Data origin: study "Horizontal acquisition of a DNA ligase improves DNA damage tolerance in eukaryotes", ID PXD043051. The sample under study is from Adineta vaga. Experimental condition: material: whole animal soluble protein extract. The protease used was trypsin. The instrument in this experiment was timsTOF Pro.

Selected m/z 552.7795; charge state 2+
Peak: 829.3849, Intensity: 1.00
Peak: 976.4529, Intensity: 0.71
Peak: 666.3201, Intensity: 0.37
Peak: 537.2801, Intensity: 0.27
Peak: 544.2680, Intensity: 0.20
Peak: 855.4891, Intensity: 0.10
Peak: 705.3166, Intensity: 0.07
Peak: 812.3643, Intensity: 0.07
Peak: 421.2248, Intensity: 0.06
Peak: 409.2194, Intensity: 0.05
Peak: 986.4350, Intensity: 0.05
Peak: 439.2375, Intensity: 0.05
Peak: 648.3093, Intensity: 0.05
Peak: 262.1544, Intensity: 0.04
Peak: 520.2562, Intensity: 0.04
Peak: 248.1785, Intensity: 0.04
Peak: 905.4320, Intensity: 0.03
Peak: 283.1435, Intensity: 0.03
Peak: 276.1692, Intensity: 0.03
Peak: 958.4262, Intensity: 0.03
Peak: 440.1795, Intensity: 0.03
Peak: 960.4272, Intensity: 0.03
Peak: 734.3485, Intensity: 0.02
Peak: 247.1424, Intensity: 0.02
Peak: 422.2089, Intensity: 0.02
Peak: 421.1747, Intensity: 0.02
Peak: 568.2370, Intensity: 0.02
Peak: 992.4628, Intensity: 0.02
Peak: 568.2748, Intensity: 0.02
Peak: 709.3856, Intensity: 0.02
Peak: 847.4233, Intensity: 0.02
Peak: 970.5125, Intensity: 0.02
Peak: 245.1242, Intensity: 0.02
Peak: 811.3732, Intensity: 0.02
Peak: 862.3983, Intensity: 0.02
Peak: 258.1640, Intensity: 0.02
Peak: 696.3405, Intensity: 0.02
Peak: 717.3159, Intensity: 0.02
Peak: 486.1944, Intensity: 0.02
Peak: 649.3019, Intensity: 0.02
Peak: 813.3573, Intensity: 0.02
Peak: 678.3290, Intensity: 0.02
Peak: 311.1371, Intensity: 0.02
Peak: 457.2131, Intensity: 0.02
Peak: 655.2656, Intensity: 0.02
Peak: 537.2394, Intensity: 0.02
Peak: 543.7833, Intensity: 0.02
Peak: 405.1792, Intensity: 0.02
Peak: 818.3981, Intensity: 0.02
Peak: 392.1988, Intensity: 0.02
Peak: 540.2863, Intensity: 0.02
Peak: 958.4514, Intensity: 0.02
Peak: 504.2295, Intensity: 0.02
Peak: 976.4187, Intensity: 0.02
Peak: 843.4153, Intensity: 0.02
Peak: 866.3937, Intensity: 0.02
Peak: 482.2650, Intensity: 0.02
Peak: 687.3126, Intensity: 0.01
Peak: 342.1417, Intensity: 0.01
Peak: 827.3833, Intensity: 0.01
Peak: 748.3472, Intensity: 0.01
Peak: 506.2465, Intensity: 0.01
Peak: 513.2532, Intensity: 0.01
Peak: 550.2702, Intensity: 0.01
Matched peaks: 262.15: y2 +SR | 409.22: y3 +F | 537.28: y4 +Q | 666.32: y5 +E | 829.38: y6 +Y | 976.45: y7 +F | 276.17: b2 +KF | 439.24: b3 +Y | 568.27: b4 +E | 696.34: b5 +Q | 843.42: b6 +F | 422.21: b6++ | 245.12: y2-NH3 | 392.20: y3-NH3 | 520.26: y4-NH3 | 648.31: y5-H2O | 649.30: y5-NH3 | 811.37: y6-H2O | 812.36: y6-NH3 | 958.45: y7-H2O | 258.16: b2-H2O | 421.22: b3-H2O | 550.27: b4-H2O | 678.33: b5-H2O | 457.21: b7-NH3++ | 248.18: a2 | 540.29: a4 | 544.27: prec-NH3++ | 283.14: internal FY-CO | 311.14: internal FY | 405.18: internal EQF | 421.17: internal YEQ | 440.18: internal FYE
Peptide: KFYEQFSR
Chance of being right: 0.99
Mods: none | Calculated monoisotopic mass: 1103.5400 Da | Mass error: +4.0 ppm | Order taken from the database: S7-R8